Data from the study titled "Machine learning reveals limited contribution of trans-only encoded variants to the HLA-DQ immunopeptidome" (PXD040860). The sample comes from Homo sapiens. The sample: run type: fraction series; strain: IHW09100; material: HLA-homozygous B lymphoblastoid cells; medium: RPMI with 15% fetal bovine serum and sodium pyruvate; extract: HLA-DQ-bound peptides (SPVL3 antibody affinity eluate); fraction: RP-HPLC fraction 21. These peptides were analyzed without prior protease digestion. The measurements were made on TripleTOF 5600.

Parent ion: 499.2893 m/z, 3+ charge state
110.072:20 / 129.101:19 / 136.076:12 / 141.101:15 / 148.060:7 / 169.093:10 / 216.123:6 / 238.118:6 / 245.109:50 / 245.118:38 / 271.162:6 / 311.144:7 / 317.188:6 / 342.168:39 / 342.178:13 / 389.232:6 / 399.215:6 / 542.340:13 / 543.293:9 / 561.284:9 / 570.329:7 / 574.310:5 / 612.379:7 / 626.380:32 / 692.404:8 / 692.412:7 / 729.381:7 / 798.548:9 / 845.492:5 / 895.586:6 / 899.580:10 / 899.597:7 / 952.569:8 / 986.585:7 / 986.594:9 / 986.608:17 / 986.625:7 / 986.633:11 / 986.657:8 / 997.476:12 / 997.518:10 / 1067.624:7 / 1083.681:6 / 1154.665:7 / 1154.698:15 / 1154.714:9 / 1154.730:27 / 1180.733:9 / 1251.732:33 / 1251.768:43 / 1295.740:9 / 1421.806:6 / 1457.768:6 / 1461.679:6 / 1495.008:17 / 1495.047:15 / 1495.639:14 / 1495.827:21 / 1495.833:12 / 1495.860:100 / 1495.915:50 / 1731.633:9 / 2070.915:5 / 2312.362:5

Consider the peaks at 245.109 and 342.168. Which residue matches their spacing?
The spacing of 97.059 matches proline (P), whose residue mass is 97.053.

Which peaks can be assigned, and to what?
- y1 +E, 148.060
- y2 +P, 245.109
- y3 +P, 342.168
- y10(2+), 570.329
- b2 +AP, 169.093
- b7, 729.381
- b10 +KII, 1083.681
- b10(2+), 542.340
- b11 +A, 1154.698
- b12 +P, 1251.732
- b12(2+), 626.380
- y11-NH3(2+), 612.379
- b3-H2O, 238.118
- b9-H2O, 952.569
- a2, 141.101
- precursor, 1495.860

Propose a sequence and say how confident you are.
APSTMKIKIIAPPE [0.99]

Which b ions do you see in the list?
b2, b7, b10, b11 and b12.